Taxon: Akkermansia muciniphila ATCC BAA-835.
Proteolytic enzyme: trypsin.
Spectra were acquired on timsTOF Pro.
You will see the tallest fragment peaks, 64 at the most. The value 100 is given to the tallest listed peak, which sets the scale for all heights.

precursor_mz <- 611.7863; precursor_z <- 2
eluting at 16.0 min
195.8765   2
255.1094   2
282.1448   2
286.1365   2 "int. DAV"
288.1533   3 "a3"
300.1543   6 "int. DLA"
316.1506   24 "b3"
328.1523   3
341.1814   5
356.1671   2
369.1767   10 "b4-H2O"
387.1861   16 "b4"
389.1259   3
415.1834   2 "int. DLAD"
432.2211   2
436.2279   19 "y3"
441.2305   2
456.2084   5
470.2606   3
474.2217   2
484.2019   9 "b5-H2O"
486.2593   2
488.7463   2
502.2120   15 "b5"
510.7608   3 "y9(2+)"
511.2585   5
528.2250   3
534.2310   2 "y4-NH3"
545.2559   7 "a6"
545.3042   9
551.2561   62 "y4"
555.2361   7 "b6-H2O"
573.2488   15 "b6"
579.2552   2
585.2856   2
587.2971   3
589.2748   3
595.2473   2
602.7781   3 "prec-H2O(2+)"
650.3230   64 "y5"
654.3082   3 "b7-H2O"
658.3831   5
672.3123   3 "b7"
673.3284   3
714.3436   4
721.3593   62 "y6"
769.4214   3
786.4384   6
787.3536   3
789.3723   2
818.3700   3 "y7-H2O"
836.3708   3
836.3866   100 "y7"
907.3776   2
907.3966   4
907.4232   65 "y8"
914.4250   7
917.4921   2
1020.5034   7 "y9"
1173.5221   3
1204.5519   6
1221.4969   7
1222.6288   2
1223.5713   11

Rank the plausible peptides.
#1 SDLADAVDFNR 99%